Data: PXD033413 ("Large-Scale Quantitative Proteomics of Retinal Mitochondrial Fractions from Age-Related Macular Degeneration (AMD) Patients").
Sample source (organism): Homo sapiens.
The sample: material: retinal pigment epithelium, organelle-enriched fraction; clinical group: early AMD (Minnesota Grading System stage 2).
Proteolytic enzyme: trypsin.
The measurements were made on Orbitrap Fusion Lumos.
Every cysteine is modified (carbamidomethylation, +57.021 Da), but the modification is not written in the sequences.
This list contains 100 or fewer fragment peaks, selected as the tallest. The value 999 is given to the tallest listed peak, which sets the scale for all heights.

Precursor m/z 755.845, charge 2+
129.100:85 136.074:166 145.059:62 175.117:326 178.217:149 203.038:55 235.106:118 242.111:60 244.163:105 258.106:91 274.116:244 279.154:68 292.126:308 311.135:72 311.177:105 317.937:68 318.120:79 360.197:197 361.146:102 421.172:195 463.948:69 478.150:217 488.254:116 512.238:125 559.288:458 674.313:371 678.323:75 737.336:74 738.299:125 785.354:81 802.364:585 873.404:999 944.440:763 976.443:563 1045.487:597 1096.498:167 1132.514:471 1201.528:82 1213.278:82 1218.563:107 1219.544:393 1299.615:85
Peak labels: 175.117 [y(1)] | 360.197 [y(3)] | 488.254 [y(4)] | 559.288 [y(5)] | 674.313 [y(6)] | 802.364 [y(7)] | 873.404 [y(8)] | 944.440 [y(9)] | 1045.487 [y(10)] | 1132.514 [y(11)] | 1219.544 [y(12)] | 145.059 [b(2)] | 292.126 [b(3)] | 785.354 [y(7)-NH3] | 1201.528 [y(12)-H2O] | 274.116 [b(3)-H2O] | 361.146 [b(4)-H2O] | 235.106 [SF internal]
Candidate peptides:
1) GSFSSTAAQDAQGQR	99%
Mods: none; Molecular formula: C60H95N21O25; Monoisotopic mass: 1509.6808 Da; Explained intensity: 68%; Backbone bonds with an ion: 12 of 14